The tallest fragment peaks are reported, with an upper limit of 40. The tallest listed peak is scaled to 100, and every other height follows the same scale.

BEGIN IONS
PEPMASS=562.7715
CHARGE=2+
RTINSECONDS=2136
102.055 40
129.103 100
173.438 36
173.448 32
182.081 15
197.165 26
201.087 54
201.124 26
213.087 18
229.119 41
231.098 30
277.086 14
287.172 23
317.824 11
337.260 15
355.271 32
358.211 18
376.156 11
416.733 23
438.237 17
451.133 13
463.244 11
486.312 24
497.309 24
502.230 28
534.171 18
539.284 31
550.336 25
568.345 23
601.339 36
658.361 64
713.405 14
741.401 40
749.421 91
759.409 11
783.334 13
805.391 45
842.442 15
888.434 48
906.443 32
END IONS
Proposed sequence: KLIMDGM(+15.99)TEA
Confidence in the match: secure, 99%
Mods: oxidation on M7; Molecular formula: C46H81N11O17S2; Precursor error: +2.8 ppm; Bonds covered: 6 of 9; Source protein: Brefeldin A-inhibited guanine nucleotide-exchange protein 3 (ARFGEF3, Q5TH69); Measured neutral mass: 1123.528 Da
Ions assigned: 355.271 (b3) | 486.312 (b4) | 601.339 (b5) | 658.361 (b6) | 805.391 (b7) | 906.443 (b8) | 201.087 (y2-H2O) | 337.260 (b3-H2O) | 741.401 (b7-CH4SO) | 842.442 (b8-CH4SO) | 888.434 (b8-H2O) | 451.133 (internal MDGM(+15.99)) | 102.055 (immonium E)
Further peaks fit a co-eluting peptide: VEM(+15.99)PLTGKAY (2+, m/z 562.79): 182.081 (y1) | 229.119 (b2) | 376.156 (b3) | 438.237 (y4) | 539.284 (y5) | 749.421 (y7)

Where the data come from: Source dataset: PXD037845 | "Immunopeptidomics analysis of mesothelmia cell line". Sample: Homo sapiens. No protease was used to prepare these peptides. Recorded on Orbitrap Fusion.